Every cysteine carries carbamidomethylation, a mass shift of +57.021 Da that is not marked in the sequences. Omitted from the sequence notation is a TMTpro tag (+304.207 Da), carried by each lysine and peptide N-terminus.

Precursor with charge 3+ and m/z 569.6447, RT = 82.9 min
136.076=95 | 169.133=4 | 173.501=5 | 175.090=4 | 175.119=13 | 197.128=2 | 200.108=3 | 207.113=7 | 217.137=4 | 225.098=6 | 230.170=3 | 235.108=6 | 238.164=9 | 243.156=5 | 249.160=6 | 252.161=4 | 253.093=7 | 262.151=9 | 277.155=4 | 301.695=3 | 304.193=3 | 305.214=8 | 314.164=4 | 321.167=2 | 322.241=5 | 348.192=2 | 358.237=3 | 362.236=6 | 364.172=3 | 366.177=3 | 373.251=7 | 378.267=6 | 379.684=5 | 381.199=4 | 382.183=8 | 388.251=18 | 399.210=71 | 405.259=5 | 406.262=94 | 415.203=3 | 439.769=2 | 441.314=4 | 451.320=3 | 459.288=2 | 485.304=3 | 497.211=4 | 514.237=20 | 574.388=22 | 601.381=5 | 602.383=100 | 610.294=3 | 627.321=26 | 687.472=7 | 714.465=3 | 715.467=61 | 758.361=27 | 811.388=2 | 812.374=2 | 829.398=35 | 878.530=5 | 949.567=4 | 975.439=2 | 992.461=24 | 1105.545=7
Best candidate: TPVLYAMLDHSR
Probability correct: 99%
Other possibilities: none in contention
PTMs: only the fixed ones | Calculated monoisotopic mass: 1705.9146 Da | Precursor mass error: -1.4 ppm | Bonds covered: 10 of 11 | Observed mass: 1705.912 Da
Peak annotations: 602.383 b_3 | 136.076 imm Y | 406.262 b_1 | 399.210 y_3 | 715.467 b_4 | 829.398 y_7 | 758.361 y_6 | 627.321 y_5 | 992.461 y_8 | 574.388 a_3 | 514.237 y_4 | 175.119 y_1 | 262.151 y_2 | 382.183 y_3-NH3 | 305.214 intact tag | 207.113 int(YA-CO) | 253.093 int(DH) | 1105.545 y_9 | 687.472 a_4 | 235.108 int(YA) | 249.160 int(LY-CO) | 225.098 int(HS) | 378.267 a_1 | 878.530 b_5 | 379.684 y_6^2 | 381.199 y_3-H2O | 949.567 b_6 | 497.211 y_4-NH3 | 277.155 int(LY) | 314.164 y_5^2 | 169.133 int(PV-CO) | 200.108 y_3^2 | 366.177 int(LDH) | 415.203 y_7^2 | 485.304 b_2-H2O | 610.294 y_5-NH3 | 197.128 int(PV) | 812.374 y_7-NH3 | 975.439 y_8-NH3 | 348.192 int(LYA) | 811.388 y_7-H2O

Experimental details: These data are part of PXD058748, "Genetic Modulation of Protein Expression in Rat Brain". The sample under study is from Rattus norvegicus. Sample details: material: whole brain. The peptides come from proteins digested with trypsin. Mass spectrometer Orbitrap Fusion, fragmentation HCD.